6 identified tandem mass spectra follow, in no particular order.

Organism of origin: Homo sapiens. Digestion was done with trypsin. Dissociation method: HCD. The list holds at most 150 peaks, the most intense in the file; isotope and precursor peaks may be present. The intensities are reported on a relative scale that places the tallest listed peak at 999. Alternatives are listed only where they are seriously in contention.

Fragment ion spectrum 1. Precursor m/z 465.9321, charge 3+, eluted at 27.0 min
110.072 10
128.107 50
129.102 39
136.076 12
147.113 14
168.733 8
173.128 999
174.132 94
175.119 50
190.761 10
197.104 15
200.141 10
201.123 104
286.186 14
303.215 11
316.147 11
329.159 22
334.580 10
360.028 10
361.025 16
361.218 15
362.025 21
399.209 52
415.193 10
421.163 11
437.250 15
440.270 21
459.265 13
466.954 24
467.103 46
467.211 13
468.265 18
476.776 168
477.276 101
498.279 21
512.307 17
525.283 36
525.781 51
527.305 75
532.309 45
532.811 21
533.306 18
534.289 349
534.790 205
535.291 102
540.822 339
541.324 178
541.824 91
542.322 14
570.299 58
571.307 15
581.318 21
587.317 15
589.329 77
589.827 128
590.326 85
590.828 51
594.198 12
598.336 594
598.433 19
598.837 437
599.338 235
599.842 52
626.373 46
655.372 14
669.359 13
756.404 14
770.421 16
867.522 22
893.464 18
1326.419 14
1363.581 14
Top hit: SLDGRLQVSHRK [near certain, 99%]
Assigned peaks:
110.07: H immonium
129.10: y1-H2O
147.11: y1
173.13: a2
174.13: a2 isotope
201.12: b2
286.19: y2-NH3
303.22: y2
316.15: b3
329.16: internal DGR
440.27: y3
512.31: y8++
527.31: y4
532.31: y9-NH3++
532.81: y9-NH3++ isotope
540.82: y9++
541.32: y9++ isotope
541.82: y9++ 2nd isotope
542.32: y9++ 3rd isotope
589.33: y10-H2O++
589.83: y10-NH3++
590.33: y10-NH3++ isotope
590.83: y10-NH3++ 2nd isotope
598.34: y10++
598.84: y10++ isotope
599.34: y10++ 2nd isotope
599.84: y10++ 3rd isotope
626.37: y5
770.42: b7
867.52: y7

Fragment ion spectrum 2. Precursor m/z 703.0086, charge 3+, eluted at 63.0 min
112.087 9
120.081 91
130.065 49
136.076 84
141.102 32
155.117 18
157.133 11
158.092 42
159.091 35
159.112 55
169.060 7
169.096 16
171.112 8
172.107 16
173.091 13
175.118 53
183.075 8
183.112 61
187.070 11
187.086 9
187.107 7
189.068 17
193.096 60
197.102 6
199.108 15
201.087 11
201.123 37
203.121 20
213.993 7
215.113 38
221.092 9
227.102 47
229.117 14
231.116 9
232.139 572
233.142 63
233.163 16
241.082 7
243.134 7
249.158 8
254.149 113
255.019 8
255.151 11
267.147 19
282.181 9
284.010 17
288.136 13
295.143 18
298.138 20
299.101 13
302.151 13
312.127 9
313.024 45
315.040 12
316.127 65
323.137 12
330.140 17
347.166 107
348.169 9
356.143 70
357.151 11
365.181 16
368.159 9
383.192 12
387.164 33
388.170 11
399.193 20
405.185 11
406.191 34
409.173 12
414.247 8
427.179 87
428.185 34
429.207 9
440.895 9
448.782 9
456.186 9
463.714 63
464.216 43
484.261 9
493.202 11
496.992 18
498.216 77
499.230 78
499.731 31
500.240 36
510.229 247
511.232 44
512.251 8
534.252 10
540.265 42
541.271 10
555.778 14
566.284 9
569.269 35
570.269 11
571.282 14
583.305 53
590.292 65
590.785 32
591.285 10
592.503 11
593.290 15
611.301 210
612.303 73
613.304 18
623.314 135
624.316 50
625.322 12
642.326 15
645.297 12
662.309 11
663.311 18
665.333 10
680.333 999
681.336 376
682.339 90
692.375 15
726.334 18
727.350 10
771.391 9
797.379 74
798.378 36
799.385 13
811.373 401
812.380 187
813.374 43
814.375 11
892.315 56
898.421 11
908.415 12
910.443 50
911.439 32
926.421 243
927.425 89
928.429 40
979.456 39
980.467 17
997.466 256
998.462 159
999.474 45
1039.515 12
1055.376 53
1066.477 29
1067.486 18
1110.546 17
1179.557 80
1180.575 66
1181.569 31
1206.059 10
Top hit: APEEAIWEALSVMGLYDGR [near certain, 99%]
Assigned peaks:
112.09: R-NH3 immonium
136.08: Y immonium
141.10: a2
158.09: y1-NH3
159.09: W immonium
159.11: internal SV-CO
169.10: b2
171.11: internal GL
173.09: internal EA-CO
175.12: y1
183.08: internal EA-H2O
183.11: internal LS-H2O
187.11: internal SV
189.07: internal MG
199.11: internal PE-CO
201.09: internal EA
201.12: internal LS
203.12: internal VM-CO
215.11: y2-NH3
227.10: internal PE
231.12: internal VM
232.14: y2
233.14: y2 isotope
288.14: internal VMG
298.14: b3
302.15: internal MGL
316.13: internal WE
330.14: y3-NH3
347.17: y3
348.17: y3 isotope
356.14: internal PEE
387.16: internal WEA
388.17: internal WEA isotope
406.19: y7++
409.17: b4-H2O
427.18: b4
428.19: b4 isotope
493.20: y4-NH3
498.22: b5
510.23: y4
511.23: y4 isotope
540.27: internal PEEAI
541.27: internal PEEAI isotope
555.78: y10++
583.31: a6
593.29: b6-H2O
611.30: b6
612.30: b6 isotope
613.30: b6 2nd isotope
623.31: y5
624.32: y5 isotope
625.32: y5 2nd isotope
663.31: y6-NH3
680.33: y6
681.34: y6 isotope
682.34: y6 2nd isotope
797.38: b7
798.38: b7 isotope
799.39: b7 2nd isotope
811.37: y7
812.38: y7 isotope
898.42: a8
908.42: b8-H2O
910.44: y8
911.44: y8 isotope
926.42: b8
927.43: b8 isotope
928.43: b8 2nd isotope
979.46: b9-H2O
980.47: b9-H2O isotope
997.47: b9
998.46: b9 isotope
999.47: b9 2nd isotope
1110.55: b10
1179.56: b11-H2O

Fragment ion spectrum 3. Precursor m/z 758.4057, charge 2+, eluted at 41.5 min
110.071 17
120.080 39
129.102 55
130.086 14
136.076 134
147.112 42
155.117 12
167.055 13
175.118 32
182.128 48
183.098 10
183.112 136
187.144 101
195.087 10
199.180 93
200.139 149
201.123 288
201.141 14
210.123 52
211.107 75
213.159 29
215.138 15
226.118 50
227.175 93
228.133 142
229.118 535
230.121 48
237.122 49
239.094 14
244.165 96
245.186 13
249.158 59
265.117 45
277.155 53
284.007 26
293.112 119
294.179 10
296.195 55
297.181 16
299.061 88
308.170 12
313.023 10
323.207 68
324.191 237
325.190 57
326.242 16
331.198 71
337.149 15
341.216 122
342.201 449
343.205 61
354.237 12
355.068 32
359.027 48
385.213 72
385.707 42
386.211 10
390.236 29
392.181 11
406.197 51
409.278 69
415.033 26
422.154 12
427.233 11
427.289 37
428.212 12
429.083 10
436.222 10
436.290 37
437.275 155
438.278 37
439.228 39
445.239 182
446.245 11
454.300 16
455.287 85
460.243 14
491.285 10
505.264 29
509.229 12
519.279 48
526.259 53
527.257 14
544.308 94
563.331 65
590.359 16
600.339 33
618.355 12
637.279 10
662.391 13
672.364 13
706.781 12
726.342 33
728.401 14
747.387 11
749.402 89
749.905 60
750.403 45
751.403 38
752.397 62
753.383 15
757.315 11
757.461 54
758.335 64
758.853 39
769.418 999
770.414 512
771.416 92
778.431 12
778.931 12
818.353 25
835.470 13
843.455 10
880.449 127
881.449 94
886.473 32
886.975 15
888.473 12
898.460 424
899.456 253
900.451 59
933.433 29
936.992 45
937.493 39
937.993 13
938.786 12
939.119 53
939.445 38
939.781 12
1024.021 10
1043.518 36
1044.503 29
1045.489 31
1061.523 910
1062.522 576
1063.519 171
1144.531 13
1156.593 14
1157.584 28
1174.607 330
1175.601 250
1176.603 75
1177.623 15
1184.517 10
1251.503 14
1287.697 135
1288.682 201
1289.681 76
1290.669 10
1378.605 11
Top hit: Q(+0.98)VLLYEPQVNSPK [very likely, 90%] / QVLLYEPQVNSPK with an M+1 precursor [long shot, 10%]
Deamidation and a 13C precursor both add about 1 Da.
Assigned peaks for the first candidate:
129.10: y1-H2O
130.09: y1-NH3
136.08: Y immonium
147.11: y1
199.18: internal LL-CO
200.14: internal QV-CO
201.12: a2
201.14: internal QV-CO isotope
211.11: b2-H2O
213.16: internal VL
226.12: internal PQ
227.18: internal LL
228.13: internal QV
229.12: b2
230.12: b2 isotope
244.17: y2
249.16: internal LY-CO
265.12: internal YE-CO
277.16: internal LY
293.11: internal YE
324.19: b3-H2O
326.24: internal VLL
331.20: y3
342.20: b3
343.21: b3 isotope
385.21: y7++
390.24: internal LLY
406.20: internal LYE
427.23: y4-H2O
427.29: a4
428.21: y4-NH3
437.28: b4-H2O
438.28: b4-H2O isotope
439.23: internal PQVN
445.24: y4
446.25: y4 isotope
455.29: b4
519.28: internal LLYE
526.26: internal PQVNS
544.31: y5
600.34: b5-H2O
672.36: y6
747.39: b6
749.40: prec-H2O++
749.91: prec-H2O++ isotope
750.40: prec-H2O++ 2nd isotope
752.40: y7-NH3
769.42: y7
770.41: y7 isotope
771.42: y7 2nd isotope
880.45: y8-H2O
881.45: y8-H2O isotope
898.46: y8
899.46: y8 isotope
1043.52: y9-H2O
1044.50: y9-NH3
1061.52: y9
1062.52: y9 isotope
1063.52: y9 2nd isotope
1156.59: y10-H2O
1157.58: y10-NH3
1174.61: y10
1175.60: y10 isotope
1176.60: y10 2nd isotope
1287.70: y11

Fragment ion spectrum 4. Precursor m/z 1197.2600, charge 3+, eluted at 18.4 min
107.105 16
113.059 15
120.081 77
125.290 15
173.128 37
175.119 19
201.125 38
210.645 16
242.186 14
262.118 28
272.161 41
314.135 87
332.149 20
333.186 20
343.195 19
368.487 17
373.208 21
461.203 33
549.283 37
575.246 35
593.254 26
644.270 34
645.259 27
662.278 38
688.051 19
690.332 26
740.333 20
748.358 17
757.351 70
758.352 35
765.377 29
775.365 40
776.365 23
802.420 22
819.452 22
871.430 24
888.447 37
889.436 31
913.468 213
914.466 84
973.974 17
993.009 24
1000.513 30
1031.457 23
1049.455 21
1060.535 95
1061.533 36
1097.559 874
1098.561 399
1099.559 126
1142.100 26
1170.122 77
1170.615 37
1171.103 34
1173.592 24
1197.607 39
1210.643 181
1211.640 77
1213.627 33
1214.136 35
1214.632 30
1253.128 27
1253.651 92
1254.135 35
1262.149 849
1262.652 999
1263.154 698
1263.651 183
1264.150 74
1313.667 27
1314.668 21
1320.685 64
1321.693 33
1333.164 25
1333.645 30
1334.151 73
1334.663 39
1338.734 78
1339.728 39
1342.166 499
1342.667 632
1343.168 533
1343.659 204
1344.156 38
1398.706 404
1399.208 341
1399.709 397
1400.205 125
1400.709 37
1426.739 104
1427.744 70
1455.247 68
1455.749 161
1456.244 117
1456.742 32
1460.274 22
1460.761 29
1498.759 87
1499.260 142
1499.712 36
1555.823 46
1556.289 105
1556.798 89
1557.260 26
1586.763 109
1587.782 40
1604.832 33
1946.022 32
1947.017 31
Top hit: ETTFNSLLC(+57.02)PSGGEVSEELSLKLPPNVVEESAR with an M+1 precursor [very likely, 90%]
Assigned peaks:
120.08: F immonium
173.13: internal SL-CO
175.12: y1
201.13: internal SL
242.19: internal LK
262.12: internal FN
314.14: b3-H2O
332.15: b3
333.19: y3
461.20: b4-H2O
549.28: y10++
575.25: b5-H2O
593.25: b5
662.28: b6-H2O
690.33: y6
775.37: b7-H2O
776.37: b7-H2O isotope
888.45: b8-H2O
889.44: b8-NH3
1000.51: y9
1049.46: b9-NH3
1097.56: y10
1098.56: y10 isotope
1099.56: y10 2nd isotope
1170.12: y22++
1170.62: y22++ isotope
1210.64: y11
1211.64: y11 isotope
1213.63: y23++
1214.14: y23++ isotope
1214.63: y23++ 2nd isotope
1253.13: y24-H2O++
1253.65: y24-NH3++
1262.15: y24++
1262.65: y24++ isotope
1263.15: y24++ 2nd isotope
1263.65: y24++ 3rd isotope
1333.16: y25-H2O++
1333.65: y25-NH3++
1334.15: y25-NH3++ isotope
1334.66: y25-NH3++ 2nd isotope
1338.73: y12
1339.73: y12 isotope
1342.17: y25++
1342.67: y25++ isotope
1343.17: y25++ 2nd isotope
1343.66: y25++ 3rd isotope
1398.71: y26++
1399.21: y26++ isotope
1399.71: y26++ 2nd isotope
1400.21: y26++ 3rd isotope
1455.25: y27++
1455.75: y27++ isotope
1456.24: y27++ 2nd isotope
1456.74: y27++ 3rd isotope
1498.76: y28++
1499.26: y28++ isotope

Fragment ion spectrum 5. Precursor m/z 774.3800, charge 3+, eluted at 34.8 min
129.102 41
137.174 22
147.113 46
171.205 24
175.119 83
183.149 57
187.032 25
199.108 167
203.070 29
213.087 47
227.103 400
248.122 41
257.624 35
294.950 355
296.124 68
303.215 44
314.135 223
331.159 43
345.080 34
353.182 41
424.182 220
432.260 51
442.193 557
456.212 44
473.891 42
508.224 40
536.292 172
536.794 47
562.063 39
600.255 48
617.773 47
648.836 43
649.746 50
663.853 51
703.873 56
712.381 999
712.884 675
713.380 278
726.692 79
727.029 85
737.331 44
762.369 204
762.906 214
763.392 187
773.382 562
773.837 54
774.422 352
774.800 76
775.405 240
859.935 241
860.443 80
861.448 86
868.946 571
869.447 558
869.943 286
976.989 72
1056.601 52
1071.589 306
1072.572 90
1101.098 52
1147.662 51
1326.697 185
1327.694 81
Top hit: (+42.01)-TPESQPDTPPGTPLVSQDEKR [near certain, 99%]
Assigned peaks:
175.12: y1
199.11: internal TP
213.09: internal PD
227.10: internal PE
296.12: internal PES-H2O
303.22: y2
314.14: internal PES
353.18: internal TPPG
432.26: y3
442.19: internal PESQ
536.29: y9++
536.79: y9++ isotope
663.85: y12++
703.87: y13-NH3++
712.38: y13++
712.88: y13++ isotope
713.38: y13++ 2nd isotope
726.69: y20+++
727.03: y20+++ isotope
762.37: y6
762.91: y14++
859.94: y16-H2O++
860.44: y16-H2O++ isotope
861.45: y7
868.95: y16++
869.45: y16++ isotope
869.94: y16++ 2nd isotope
1071.59: y9
1326.70: y12
1327.69: y12 isotope

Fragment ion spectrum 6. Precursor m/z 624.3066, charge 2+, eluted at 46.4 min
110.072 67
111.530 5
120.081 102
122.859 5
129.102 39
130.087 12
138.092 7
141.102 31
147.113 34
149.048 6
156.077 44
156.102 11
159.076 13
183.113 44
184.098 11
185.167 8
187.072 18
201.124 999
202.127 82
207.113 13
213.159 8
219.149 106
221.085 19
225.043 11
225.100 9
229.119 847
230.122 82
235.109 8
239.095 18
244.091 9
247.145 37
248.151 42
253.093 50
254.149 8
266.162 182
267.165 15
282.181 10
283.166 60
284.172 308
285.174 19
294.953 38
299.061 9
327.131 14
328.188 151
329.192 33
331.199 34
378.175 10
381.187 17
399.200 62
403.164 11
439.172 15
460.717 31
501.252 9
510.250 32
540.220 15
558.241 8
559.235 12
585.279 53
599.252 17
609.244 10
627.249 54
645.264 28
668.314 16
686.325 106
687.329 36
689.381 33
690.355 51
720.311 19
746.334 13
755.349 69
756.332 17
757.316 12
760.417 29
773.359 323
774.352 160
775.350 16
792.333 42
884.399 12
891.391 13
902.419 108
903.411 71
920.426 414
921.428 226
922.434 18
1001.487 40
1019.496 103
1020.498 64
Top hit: DLVFSTWDHK [near certain, 99%]
Assigned peaks:
110.07: H immonium
120.08: F immonium
129.10: y1-H2O
130.09: y1-NH3
147.11: y1
185.17: internal LV-CO
201.12: a2
202.13: a2 isotope
207.11: internal FS-CO
213.16: internal LV
219.15: internal VF-CO
225.10: internal DH-CO
229.12: b2
230.12: b2 isotope
235.11: internal FS
247.15: internal VF
253.09: internal DH
266.16: y2-H2O
267.17: y2-H2O isotope
284.17: y2
285.17: y2 isotope
328.19: b3
329.19: b3 isotope
378.18: y6-H2O++
381.19: y3-H2O
399.20: y3
403.16: internal TWD
439.17: internal WDH
460.72: y7++
510.25: y8++
540.22: internal TWDH
585.28: y4
668.31: y5-H2O
686.33: y5
687.33: y5 isotope
755.35: y6-H2O
756.33: y6-NH3
773.36: y6
902.42: y7-H2O
920.43: y7
921.43: y7 isotope
922.43: y7 2nd isotope
1001.49: y8-H2O
1019.50: y8
1020.50: y8 isotope